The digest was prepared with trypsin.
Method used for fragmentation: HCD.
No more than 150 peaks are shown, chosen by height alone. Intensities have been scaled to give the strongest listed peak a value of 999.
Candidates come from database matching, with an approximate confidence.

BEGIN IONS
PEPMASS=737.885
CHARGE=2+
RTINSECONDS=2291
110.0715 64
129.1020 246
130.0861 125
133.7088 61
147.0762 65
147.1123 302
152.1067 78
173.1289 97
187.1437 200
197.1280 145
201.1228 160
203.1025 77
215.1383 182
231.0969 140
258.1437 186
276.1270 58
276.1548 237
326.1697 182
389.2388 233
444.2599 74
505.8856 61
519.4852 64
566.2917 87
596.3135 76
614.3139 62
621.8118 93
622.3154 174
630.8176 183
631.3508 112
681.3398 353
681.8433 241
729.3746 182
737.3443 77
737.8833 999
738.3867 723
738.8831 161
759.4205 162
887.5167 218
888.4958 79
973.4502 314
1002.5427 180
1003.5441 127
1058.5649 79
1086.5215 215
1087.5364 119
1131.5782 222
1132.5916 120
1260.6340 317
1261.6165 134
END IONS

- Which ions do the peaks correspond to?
  * 129.1020 = y(1)-H2O
* 130.0861 = y(1)-NH3
* 147.1123 = y(1)
* 187.1437 = a(2)
* 197.1280 = b(2)-H2O
* 203.1025 = int(TE-CO)
* 215.1383 = b(2)
* 231.0969 = int(TE)
* 258.1437 = y(2)-H2O
* 276.1548 = y(2)
* 326.1697 = b(3)-H2O
* 389.2388 = y(3)
* 444.2599 = y(7) 2+
* 566.2917 = y(9) 2+
* 621.8118 = y(10)-H2O 2+
* 630.8176 = y(10) 2+
* 681.3398 = y(11) 2+
* 681.8433 = y(11) 2+ isotope
* 729.3746 = precursor-NH3 2+
* 737.8833 = precursor 2+
* 738.3867 = precursor 2+ isotope
* 738.8831 = precursor 2+ 2nd isotope
* 759.4205 = y(6)
* 887.5167 = y(7)
* 973.4502 = b(8)
* 1002.5427 = y(8)
* 1003.5441 = y(8) isotope
* 1086.5215 = b(9)
* 1131.5782 = y(9)
* 1132.5916 = y(9) isotope
* 1260.6340 = y(10)

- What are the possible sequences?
  LTEEDKQEILEK 0.99

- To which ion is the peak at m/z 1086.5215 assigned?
  m/z 1086.5215, ion b(9), the first 9 residues (LTEEDKQEI), charge 1+.